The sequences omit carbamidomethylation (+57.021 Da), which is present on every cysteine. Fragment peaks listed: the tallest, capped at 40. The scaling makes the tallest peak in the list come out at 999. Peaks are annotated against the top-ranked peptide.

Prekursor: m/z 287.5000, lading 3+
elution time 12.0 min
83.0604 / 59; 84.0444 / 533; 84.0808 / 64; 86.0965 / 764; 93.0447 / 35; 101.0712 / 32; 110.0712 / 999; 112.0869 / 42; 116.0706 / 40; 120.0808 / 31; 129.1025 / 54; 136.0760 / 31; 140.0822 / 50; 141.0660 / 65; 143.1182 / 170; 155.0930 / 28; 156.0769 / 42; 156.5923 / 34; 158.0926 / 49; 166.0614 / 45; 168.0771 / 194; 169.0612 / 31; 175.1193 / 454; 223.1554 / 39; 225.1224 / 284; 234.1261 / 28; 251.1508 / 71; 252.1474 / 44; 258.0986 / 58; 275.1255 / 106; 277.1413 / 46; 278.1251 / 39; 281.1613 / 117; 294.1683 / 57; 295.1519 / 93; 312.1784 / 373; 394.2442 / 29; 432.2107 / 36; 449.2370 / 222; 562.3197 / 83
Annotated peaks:
* 84.0444 = imm Q-NH3
* 86.0965 = imm L/I
* 101.0712 = a1
* 110.0712 = imm H
* 112.0869 = imm R-NH3
* 156.5923 = y2^2
* 158.0926 = a2
* 168.0771 = b2-H2O
* 169.0612 = b2-NH3
* 175.1193 = y1
* 223.1554 = int LH-CO
* 225.1224 = y3^2
* 251.1508 = int LH
* 275.1255 = int HH
* 281.1613 = b3-H2O
* 294.1683 = y2-H2O
* 295.1519 = y2-NH3
* 312.1784 = y2
* 394.2442 = b4-H2O
* 432.2107 = y3-NH3
* 449.2370 = y3
* 562.3197 = y4
Top hit: QGLLHHR
Confidence: 0.95
Elemental formula: C37H61N15O9
Precursor error: +0.6 ppm
Matched intensity: 83%
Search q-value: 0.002
Protein match: non-specific serine/threonine protein kinase (ROP24, S8F7P3)
Protein's organism: Toxoplasma gondii
Measured neutral mass: 859.478 Da
Order taken from the database: Q1-L3

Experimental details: Sample: Toxoplasma gondii ME49. Digestion was done with trypsin. Mass spectrometer: Orbitrap Eclipse.